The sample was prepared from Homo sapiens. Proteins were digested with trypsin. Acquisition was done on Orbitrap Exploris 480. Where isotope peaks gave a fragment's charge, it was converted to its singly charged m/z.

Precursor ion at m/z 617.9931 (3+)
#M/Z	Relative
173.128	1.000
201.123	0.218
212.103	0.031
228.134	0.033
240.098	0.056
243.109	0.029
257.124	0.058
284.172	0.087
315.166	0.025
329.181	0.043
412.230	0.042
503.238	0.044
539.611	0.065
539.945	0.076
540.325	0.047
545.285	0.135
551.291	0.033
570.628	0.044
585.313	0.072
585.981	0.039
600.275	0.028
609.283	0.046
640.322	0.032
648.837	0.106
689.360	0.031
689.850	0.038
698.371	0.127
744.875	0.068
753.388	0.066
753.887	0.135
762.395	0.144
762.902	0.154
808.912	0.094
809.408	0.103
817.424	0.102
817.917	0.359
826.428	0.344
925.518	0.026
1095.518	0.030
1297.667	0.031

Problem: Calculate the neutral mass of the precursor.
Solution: 1850.957 Da, i.e. (m/z − 1.00728) × 3.

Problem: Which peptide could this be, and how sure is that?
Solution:
1. TVQQVNQEKQEKQHK 0.99

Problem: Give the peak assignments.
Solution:
284.172  y_2
412.230  y_3
540.325  y_4
925.518  y_7
648.837  y_10++
698.371  y_11++
762.395  y_12++
826.428  y_13++
551.291  y_13+++
201.123  b_2
329.181  b_3
640.322  y_10-NH3++
689.360  y_11-H2O++
689.850  y_11-NH3++
753.388  y_12-H2O++
753.887  y_12-NH3++
817.424  y_13-H2O++
817.917  y_13-NH3++
173.128  a_2
228.134  VQ internal
243.109  NQ internal
257.124  QQ internal
762.902  y_12++ M+1